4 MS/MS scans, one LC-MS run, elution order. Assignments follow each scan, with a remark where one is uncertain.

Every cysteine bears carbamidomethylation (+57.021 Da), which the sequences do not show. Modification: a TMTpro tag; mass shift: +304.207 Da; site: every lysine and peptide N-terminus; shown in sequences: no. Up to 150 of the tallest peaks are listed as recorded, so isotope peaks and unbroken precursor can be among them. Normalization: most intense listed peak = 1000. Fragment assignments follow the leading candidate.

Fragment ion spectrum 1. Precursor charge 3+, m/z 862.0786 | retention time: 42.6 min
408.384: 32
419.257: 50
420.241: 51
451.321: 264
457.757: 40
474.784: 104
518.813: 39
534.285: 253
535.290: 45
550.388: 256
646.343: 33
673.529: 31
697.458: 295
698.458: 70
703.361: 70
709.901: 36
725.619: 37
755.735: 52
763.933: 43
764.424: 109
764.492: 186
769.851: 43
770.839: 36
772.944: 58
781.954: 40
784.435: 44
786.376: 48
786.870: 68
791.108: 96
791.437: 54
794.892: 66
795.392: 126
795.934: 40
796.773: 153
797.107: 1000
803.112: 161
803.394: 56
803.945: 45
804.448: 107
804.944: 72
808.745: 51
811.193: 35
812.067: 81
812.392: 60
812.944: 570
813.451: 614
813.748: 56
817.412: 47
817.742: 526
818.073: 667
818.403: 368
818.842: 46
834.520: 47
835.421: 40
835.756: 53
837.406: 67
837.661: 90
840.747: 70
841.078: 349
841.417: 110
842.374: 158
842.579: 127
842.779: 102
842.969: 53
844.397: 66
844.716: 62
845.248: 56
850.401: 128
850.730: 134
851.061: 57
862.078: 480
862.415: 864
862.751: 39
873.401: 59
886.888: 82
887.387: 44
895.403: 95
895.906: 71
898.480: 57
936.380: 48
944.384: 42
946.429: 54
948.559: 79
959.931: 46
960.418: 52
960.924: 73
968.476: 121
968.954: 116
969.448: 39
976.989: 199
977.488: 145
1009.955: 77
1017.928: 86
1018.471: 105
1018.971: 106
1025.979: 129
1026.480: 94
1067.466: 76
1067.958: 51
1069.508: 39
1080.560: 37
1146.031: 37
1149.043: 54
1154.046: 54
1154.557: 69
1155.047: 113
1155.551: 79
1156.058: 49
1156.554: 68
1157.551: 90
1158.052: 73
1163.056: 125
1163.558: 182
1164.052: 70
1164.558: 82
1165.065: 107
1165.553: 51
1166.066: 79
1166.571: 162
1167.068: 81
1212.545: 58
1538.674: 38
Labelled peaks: 451.321 is y1 +K; 550.388 is y2 +V; 697.458 is y3 +F; 834.520 is y4 +H; 948.559 is y5 +N; 474.784 is y5^2+; 646.343 is y8^2+ +NND; 703.361 is y9^2+ +N; 786.870 is y10^2+ +S[Phospho]; 1025.979 is y14^2+; 419.257 is b1 +N; 534.285 is b2 +N[Deamidated]; 784.435 is b4 +HL; 898.480 is b5 +N; 818.842 is b11^2+; 944.384 is b13^2+ +NH; 1017.928 is b14^2+ +F; 1067.466 is b15^2+ +V; 794.892 is y11-H3PO4^2+; 976.989 is y14-H3PO4^2+; 1538.674 is b11-H3PO4; 769.851 is b11-H3PO4^2+; 895.403 is b13-H3PO4^2+; 968.954 is b14-H3PO4^2+; 1018.471 is b15-H3PO4^2+; 862.078 is prec^3+; 535.290 is b2 isotope; 698.458 is y3 isotope; 795.392 is y11-H3PO4^2+ isotope; 862.415 is prec^3+ isotope; 862.751 is prec^3+ 2nd isotope; 895.906 is b13-H3PO4^2+ isotope; 969.448 is b14-H3PO4^2+ isotope; 977.488 is y14-H3PO4^2+ isotope; 1018.971 is b15-H3PO4^2+ isotope; 1026.480 is y14^2+ isotope; 1067.958 is b15^2+ isotope
Best candidate: NN[Deamidated]HLNNS[Phospho]NNNDNHFVK
Confidence: 45%
Lower-ranked matches: N[Deamidated]NHLNNS[Phospho]NNNDNHFVK 45%
Organism: Plasmodium falciparum

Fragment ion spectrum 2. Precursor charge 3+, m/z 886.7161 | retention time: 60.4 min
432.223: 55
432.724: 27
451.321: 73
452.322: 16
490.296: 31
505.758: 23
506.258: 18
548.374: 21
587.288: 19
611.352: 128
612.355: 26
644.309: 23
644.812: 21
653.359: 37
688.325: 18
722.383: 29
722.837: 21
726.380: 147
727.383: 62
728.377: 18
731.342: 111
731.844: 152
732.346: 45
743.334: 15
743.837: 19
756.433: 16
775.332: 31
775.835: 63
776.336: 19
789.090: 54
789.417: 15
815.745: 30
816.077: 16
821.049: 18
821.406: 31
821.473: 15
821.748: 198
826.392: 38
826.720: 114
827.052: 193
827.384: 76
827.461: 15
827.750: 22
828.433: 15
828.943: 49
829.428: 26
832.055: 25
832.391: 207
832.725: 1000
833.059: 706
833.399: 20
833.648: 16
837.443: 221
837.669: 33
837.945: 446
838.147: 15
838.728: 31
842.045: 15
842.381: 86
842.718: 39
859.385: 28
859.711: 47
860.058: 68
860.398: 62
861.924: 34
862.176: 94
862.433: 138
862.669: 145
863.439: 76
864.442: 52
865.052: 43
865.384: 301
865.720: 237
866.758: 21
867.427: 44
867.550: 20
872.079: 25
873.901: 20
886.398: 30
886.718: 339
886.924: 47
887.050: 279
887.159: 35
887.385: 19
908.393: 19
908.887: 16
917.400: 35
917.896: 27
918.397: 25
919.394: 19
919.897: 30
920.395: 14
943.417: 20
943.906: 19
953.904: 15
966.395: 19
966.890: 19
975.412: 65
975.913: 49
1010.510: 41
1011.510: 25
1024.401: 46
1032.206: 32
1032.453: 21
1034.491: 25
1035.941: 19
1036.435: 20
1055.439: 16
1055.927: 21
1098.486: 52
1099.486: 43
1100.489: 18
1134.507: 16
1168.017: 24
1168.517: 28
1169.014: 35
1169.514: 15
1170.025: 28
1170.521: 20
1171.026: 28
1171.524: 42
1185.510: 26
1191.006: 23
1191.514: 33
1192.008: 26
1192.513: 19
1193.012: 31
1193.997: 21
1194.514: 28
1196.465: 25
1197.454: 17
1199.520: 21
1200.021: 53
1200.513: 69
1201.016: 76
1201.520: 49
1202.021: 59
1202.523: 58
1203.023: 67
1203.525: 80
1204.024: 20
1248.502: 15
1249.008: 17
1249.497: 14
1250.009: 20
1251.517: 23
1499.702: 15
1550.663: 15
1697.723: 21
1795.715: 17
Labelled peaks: 451.321 is y1 +K; 611.352 is y2 +C; 726.380 is y3 +D; 432.223 is y4^2+ +H; 1010.510 is y5 +F; 505.758 is y5^2+; 587.288 is y6^2+ +Y; 644.309 is y7^2+ +N; 731.342 is y9^2+ +SS; 490.296 is b2 +GQ; 653.359 is b3 +Y; 1196.465 is b7; 966.395 is b13^2+; 722.837 is y9-NH3^2+; 953.904 is y13-H3PO4^2+; 722.383 is b4-H3PO4; 1098.486 is b7-H3PO4; 1185.510 is b8-H3PO4; 917.400 is b13-H3PO4^2+; 865.052 is prec-CH4SO^3+; 432.724 is y4^2+ isotope; 452.322 is y1 isotope; 506.258 is y5^2+ isotope; 612.355 is y2 isotope; 644.812 is y7^2+ isotope; 727.383 is y3 isotope; 731.844 is y9^2+ isotope; 732.346 is y9^2+ 2nd isotope; 865.384 is prec-CH4SO^3+ isotope; 865.720 is prec-CH4SO^3+ 2nd isotope; 917.896 is b13-H3PO4^2+ isotope; 918.397 is b13-H3PO4^2+ 2nd isotope; 966.890 is b13^2+ isotope; 1011.510 is y5 isotope; 1099.486 is b7-H3PO4 isotope; 1100.489 is b7-H3PO4 2nd isotope
Best candidate: GQYS[Phospho]NM[Oxidation]DSSNYFHDCK at M+1
Confidence: 99%
Intensity explained: 22%
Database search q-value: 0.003
Organism: Plasmodium falciparum
Order not fixed by the main ion series: G1-Q2, S4-D7

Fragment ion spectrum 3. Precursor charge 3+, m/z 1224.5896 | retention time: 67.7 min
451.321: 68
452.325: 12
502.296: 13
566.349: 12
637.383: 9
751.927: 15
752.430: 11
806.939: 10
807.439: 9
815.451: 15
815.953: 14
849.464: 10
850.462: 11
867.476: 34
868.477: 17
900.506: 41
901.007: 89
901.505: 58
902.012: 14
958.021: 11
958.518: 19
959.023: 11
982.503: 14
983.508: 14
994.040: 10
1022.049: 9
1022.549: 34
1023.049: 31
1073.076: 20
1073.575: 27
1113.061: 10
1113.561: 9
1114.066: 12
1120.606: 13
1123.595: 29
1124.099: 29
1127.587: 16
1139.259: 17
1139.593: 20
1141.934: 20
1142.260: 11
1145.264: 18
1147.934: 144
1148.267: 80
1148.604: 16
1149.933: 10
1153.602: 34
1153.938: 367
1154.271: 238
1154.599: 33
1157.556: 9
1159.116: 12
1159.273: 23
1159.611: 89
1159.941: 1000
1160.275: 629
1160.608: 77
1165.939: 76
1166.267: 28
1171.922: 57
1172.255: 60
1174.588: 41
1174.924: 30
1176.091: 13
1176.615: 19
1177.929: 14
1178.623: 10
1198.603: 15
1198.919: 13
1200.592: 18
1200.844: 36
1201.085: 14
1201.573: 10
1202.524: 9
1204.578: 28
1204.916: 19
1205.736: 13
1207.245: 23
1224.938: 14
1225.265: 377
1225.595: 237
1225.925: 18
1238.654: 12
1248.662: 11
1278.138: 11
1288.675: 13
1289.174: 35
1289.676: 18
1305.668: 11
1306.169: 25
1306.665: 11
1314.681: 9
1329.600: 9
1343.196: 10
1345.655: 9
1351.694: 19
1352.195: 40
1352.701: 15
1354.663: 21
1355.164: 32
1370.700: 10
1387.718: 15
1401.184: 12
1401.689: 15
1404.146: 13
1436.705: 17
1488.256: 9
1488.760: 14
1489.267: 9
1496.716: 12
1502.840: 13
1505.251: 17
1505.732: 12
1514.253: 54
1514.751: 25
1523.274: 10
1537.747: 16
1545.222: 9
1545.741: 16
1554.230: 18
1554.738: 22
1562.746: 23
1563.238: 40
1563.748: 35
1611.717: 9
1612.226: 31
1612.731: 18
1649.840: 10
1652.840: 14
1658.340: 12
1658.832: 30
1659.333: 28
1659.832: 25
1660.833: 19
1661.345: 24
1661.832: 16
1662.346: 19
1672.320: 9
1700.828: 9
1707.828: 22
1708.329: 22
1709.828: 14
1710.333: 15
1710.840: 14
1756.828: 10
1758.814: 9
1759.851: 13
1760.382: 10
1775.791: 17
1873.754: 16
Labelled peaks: 451.321 is y1 +K; 566.349 is y2 +D; 637.383 is y3 +A; 867.476 is y5 +ET; 982.503 is y6 +D; 815.451 is y9^2+ +QSK; 900.506 is y11^2+ +AV; 958.021 is y12^2+ +N[Deamidated]; 1022.049 is y14^2+ +GA; 1198.603 is y17^2+ +AT[Phospho]T; 850.462 is b7; 849.464 is y5-H2O; 806.939 is y9-NH3^2+; 502.296 is b3-H2O; 1329.600 is b12-H2O; 452.325 is y1 isotope; 807.439 is y9-NH3^2+ isotope; 815.953 is y9^2+ isotope; 868.477 is y5 isotope; 901.007 is y11^2+ isotope; 901.505 is y11^2+ 2nd isotope; 902.012 is y11^2+ 3rd isotope; 958.518 is y12^2+ isotope; 959.023 is y12^2+ 2nd isotope; 983.508 is y6 isotope
Best candidate: GASTTAGS[Phospho]TTGAT[Phospho]TGAN[Deamidated]AVQSKDETADK
Confidence: 65%

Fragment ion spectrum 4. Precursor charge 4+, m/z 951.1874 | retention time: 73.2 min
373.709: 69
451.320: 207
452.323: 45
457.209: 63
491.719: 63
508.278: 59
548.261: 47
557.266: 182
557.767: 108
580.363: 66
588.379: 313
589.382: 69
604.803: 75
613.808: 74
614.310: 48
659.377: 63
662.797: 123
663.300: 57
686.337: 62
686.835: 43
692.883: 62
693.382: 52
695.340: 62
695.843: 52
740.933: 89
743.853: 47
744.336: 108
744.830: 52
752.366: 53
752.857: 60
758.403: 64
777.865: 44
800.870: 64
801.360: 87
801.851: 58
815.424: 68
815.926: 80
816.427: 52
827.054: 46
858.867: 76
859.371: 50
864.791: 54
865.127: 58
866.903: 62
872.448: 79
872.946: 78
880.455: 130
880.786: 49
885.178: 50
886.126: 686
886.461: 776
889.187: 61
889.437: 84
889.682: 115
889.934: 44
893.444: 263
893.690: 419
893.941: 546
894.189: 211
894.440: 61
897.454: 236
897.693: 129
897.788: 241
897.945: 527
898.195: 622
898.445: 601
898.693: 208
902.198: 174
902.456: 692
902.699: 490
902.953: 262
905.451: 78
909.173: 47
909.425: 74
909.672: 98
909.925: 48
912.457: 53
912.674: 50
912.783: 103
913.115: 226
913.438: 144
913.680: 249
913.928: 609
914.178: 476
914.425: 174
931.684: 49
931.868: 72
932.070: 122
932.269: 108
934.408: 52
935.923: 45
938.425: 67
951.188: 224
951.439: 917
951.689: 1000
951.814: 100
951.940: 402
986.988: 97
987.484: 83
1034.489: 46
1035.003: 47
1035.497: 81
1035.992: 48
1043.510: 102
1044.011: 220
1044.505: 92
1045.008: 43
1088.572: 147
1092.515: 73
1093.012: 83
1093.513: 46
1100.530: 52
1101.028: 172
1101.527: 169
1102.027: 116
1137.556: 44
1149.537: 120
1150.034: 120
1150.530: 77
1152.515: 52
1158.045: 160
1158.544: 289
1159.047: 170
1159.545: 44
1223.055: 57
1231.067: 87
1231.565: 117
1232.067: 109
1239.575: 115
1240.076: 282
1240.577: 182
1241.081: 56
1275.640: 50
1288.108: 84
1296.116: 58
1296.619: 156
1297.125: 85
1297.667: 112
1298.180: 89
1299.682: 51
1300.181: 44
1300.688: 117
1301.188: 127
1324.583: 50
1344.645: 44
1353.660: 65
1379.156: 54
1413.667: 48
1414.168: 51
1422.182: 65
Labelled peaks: 451.320 is y1 +K; 588.379 is y2 +H; 692.883 is y9^2+; 758.403 is y10^2+ +M; 815.424 is y11^2+ +N; 872.448 is y12^2+ +N; 1043.510 is y15^2+ +NNN; 1101.028 is y16^2+ +N[Deamidated]; 1158.045 is y17^2+ +N; 1239.575 is y18^2+ +Y; 1296.116 is y19^2+ +L; 1324.583 is b8; 662.797 is b8^2+; 744.336 is b9^2+ +Y; 801.360 is b10^2+ +N; 858.867 is b11^2+ +N[Deamidated]; 1035.003 is y15-NH3^2+; 1092.515 is y16-NH3^2+; 1149.537 is y17-NH3^2+; 1231.067 is y18-NH3^2+; 659.377 is b3-H3PO4; 457.209 is b5-H3PO4^2+; 557.266 is b7-H3PO4^2+; 613.808 is b8-H3PO4^2+; 695.340 is b9-H3PO4^2+; 752.366 is b10-H3PO4^2+; 866.903 is b12-H3PO4^2+; 951.188 is prec^4+; 452.323 is y1 isotope; 557.767 is b7-H3PO4^2+ isotope; 589.382 is y2 isotope; 614.310 is b8-H3PO4^2+ isotope; 663.300 is b8^2+ isotope; 693.382 is y9^2+ isotope; 695.843 is b9-H3PO4^2+ isotope; 815.926 is y11^2+ isotope; 816.427 is y11^2+ 2nd isotope; 859.371 is b11^2+ isotope; 872.946 is y12^2+ isotope; 951.439 is prec^4+ isotope; 951.689 is prec^4+ 2nd isotope; 951.940 is prec^4+ 3rd isotope; 1035.497 is y15-NH3^2+ isotope; 1035.992 is y15-NH3^2+ 2nd isotope; 1044.011 is y15^2+ isotope; 1044.505 is y15^2+ 2nd isotope; 1045.008 is y15^2+ 3rd isotope; 1093.012 is y16-NH3^2+ isotope; 1093.513 is y16-NH3^2+ 2nd isotope; 1101.527 is y16^2+ isotope; 1102.027 is y16^2+ 2nd isotope; 1150.034 is y17-NH3^2+ isotope; 1150.530 is y17-NH3^2+ 2nd isotope; 1158.544 is y17^2+ isotope; 1159.047 is y17^2+ 2nd isotope; 1159.545 is y17^2+ 3rd isotope; 1231.565 is y18-NH3^2+ isotope; 1232.067 is y18-NH3^2+ 2nd isotope; 1240.076 is y18^2+ isotope; 1240.577 is y18^2+ 2nd isotope; 1241.081 is y18^2+ 3rd isotope; 1296.619 is y19^2+ isotope; 1297.125 is y19^2+ 2nd isotope
Best candidate: RES[Phospho]S[Phospho]SSLLYNN[Deamidated]NNNNNMNNINNNIHK
Confidence: 45%
Lower-ranked matches: RES[Phospho]S[Phospho]SSLLYN[Deamidated]NNNNNNMNNINNNIHK 25%; RES[Phospho]S[Phospho]SSLLYNNN[Deamidated]NNNNMNNINNNIHK 5%

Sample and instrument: Biological source: Plasmodium falciparum 3D7. The study examines how stimulation loop phosphorylation (T695) and cGMP binding regulate the Plasmodium falciparum cGMP-dependent protein kinase PKG during egress. Schizonts from a PKG-GFP control line and rapamycin-treated T695A and T695E mutant lines were synchronised with compound 2, released for 15 minutes, and profiled by TMTpro 18-plex phosphoproteomics. All conditions are mixed in each run. Proteins were cut into peptides with trypsin. Acquisition details: instrument Orbitrap Eclipse, fragmentation CID.